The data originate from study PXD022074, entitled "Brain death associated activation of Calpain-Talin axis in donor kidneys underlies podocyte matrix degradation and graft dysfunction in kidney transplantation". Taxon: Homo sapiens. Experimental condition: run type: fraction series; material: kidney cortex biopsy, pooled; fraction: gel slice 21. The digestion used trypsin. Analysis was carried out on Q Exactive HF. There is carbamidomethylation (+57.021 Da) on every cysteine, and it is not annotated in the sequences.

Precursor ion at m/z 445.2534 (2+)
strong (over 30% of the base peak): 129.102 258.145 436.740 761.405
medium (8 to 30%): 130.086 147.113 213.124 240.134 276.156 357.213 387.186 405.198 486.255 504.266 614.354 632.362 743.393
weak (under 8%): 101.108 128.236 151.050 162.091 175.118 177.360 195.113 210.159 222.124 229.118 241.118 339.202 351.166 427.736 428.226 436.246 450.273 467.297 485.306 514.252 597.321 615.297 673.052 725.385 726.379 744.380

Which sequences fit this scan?
KEKVEEK (near certain)

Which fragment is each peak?
147.113: y1, 276.156: y2, 405.198: y3, 504.266: y4, 632.362: y5, 761.405: y6, 258.145: b2, 485.306: b4, 614.354: b5, 743.393: b6, 129.102: y1-H2O, 130.086: y1-NH3, 387.186: y3-H2O, 486.255: y4-H2O, 744.380: y6-NH3, 240.134: b2-H2O, 241.118: b2-NH3, 467.297: b4-H2O, 597.321: b5-NH3, 725.385: b6-H2O, 101.108: a1, 436.246: parent-H2O 2+, 436.740: parent-NH3 2+, 229.118: int VE, 339.202: int EKV-H2O, 357.213: int EKV

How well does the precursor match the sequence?
The calculated value is m/z 445.2531, and the resulting error is +0.7 ppm.

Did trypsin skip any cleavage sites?
2 found, after K1 and K3.

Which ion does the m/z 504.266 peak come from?
The peak at m/z 504.266 comes from y4, that is, the last 4 residues (VEEK), charge 1+.